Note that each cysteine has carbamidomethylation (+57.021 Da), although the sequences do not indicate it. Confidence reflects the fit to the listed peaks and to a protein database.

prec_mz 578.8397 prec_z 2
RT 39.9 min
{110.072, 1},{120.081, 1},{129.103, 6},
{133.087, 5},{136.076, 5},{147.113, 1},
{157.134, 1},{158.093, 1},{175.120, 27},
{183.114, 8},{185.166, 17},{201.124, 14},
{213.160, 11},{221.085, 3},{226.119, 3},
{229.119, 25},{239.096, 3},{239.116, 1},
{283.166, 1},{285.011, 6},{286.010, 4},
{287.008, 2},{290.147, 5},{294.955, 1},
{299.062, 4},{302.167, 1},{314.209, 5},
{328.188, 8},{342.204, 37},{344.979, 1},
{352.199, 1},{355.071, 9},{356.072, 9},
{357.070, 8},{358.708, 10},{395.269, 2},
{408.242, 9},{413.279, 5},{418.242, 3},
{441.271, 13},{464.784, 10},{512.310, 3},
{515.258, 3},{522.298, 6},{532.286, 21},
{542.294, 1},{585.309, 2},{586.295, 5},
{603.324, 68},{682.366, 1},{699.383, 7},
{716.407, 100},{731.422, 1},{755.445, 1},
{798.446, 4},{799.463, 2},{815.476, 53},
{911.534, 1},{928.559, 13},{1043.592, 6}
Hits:
1) LDIVLANKDR 99%
Modifications: none | Theoretical neutral mass: 1155.6612 Da | Share of listed intensity explained: 83% | Bonds covered: 9 of 9 | Measured neutral mass: 1155.665 Da | Stretches of unproven order: none
Peak labels:
y(1)-NH3	158.093
y(1)	175.120
int(IV-CO)	185.166
a(2)	201.124
int(IV)	213.160
b(2)	229.119
y(2)	290.147
y(5)++	302.167
a(3)	314.209
int(DIV)	328.188
b(3)	342.204
y(6)++	358.708
y(7)++	408.242
a(4)	413.279
y(3)	418.242
b(4)	441.271
y(8)++	464.784
y(4)-NH3	515.258
y(9)++	522.298
y(4)	532.286
y(5)-H2O	585.309
y(5)-NH3	586.295
y(5)	603.324
y(6)-NH3	699.383
y(6)	716.407
y(7)-NH3	798.446
y(7)	815.476
y(8)-NH3	911.534
y(8)	928.559
y(9)	1043.592

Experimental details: The sample is from Homo sapiens. The fragments were produced by HCD.